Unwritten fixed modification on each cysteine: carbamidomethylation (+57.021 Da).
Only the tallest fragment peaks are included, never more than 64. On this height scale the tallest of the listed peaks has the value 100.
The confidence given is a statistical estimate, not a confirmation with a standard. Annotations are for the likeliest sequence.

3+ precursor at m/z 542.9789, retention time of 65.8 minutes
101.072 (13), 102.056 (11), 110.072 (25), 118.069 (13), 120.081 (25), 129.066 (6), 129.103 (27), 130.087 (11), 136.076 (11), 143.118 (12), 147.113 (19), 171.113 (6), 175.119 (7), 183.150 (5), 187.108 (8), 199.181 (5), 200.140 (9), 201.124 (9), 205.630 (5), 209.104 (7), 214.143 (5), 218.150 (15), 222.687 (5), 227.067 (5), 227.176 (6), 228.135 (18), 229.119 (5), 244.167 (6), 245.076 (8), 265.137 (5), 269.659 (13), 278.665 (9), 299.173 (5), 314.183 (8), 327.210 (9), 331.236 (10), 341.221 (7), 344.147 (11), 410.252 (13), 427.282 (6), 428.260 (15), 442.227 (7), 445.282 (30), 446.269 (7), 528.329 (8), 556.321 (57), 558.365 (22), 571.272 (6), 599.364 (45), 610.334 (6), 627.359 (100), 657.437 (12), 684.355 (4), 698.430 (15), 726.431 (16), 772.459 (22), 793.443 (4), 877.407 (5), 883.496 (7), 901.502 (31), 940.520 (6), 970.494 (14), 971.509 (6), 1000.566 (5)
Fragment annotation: 101.072 (imm. Q), 102.056 (imm. E), 129.103 (y1-H2O), 130.087 (y1-NH3), 143.118 (int. VA-CO), 147.113 (y1), 171.113 (int. VA), 200.140 (y2-H2O), 201.124 (y2-NH3), 205.630 (b4-H2O^2), 218.150 (y2), 227.067 (int. ED-H2O), 228.135 (int. LN), 229.119 (int. VE), 245.076 (int. ED), 269.659 (b5-H2O^2), 278.665 (b5^2), 299.173 (int. QAV), 314.183 (b6^2), 327.210 (b3), 331.236 (y3), 341.221 (int. LNI), 344.147 (int. VED), 410.252 (b4-H2O), 428.260 (b4), 445.282 (y4), 528.329 (a5), 556.321 (b5), 558.365 (y5), 599.364 (a6), 610.334 (b6-NH3), 627.359 (b6), 657.437 (y6), 698.430 (a7), 726.431 (b7), 772.459 (y7), 883.496 (y8-H2O), 901.502 (y8), 970.494 (b9), 1000.566 (y9)
Best match: RVATQAVEDVLNIAK
ID confidence: confident, 99%
PTMs: none; Chemical formula: C70H123N21O23; Share of listed intensity explained: 78%; From protein: NAD kinase 2, mitochondrial (NADK2, Q4G0N4); Stretches of unproven order: R1-A3

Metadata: The sample was obtained from Homo sapiens. Sample conditions: material: liver tissue; method: LC-MS/MS, Q Exactive HF. Fragmentation type: HCD.